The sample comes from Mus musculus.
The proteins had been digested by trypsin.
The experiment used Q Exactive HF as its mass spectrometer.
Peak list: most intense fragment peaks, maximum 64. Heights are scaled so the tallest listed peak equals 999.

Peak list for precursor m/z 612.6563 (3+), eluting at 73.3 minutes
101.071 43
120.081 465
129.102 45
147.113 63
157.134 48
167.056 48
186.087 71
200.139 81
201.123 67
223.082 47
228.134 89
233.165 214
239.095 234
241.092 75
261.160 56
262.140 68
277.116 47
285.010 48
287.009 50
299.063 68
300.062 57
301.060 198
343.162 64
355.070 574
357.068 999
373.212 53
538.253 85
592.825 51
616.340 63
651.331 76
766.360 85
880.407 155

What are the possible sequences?
FLGQVAINLNDIFEDK (confidence 0.99)

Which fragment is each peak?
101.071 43 Imm-Q
120.081 465 Imm-F
129.102 45 y1-H2O
147.113 63 y1
157.134 48 ?
167.056 48 ?
186.087 71 ?
200.139 81 ?
201.123 67 ?
223.082 47 ?
228.134 89 ?
233.165 214 a2
239.095 234 ?
241.092 75 ?
261.160 56 b2
262.140 68 y2
277.116 47 ?
285.010 48 ?
287.009 50 ?
299.063 68 ?
300.062 57 ?
301.060 198 ?
343.162 64 int LND
355.070 574 ?
357.068 999 ?
373.212 53 ?
538.253 85 y4
592.825 51 ?
616.340 63 b6
651.331 76 y5
766.360 85 y6
880.407 155 y7

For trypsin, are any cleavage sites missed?
The peptide contains none.

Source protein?
Rab11 family-interacting protein 2 (Rab11fip2, G3XA57), residues 97 to 112.

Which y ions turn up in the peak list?
y1, y2, y4, y5, y6 and y7.